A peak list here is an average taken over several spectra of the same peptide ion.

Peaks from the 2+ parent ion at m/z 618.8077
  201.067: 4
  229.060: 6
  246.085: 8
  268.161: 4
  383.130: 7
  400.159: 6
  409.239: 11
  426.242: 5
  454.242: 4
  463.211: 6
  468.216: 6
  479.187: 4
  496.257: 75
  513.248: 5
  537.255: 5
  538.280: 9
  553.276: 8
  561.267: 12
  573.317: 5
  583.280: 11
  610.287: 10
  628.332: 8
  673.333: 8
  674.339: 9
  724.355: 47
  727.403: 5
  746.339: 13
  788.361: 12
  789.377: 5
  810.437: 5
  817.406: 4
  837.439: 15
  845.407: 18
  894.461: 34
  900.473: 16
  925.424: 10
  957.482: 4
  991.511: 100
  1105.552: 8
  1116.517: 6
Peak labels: y3 (409.24); y4 (538.28); y5 (724.36); y6 (837.44); y7 (894.46); y8 (991.51); y8++ (496.26); y9 (1105.55); y9++ (553.28); b2 (246.09); b4 (400.16); b5 (513.25); b2-NH3 (229.06); b4-NH3 (383.13); p-NH3++ (610.29); internal PGI (268.16); internal PGIW (454.24); internal WEY (479.19); internal PGIWE (583.28); internal PGIWEY (746.34)
Candidates, best first:
1. MNPGIWEYVK | 0.99
Chemical formula: C58H85N13O15S | Share of listed intensity explained: 72% | Backbone bonds with an ion: 7 of 9 | Residues the ladder does not order: Y8-K10

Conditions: The sample was sourced from Zea mays. Acquired with CID fragmentation.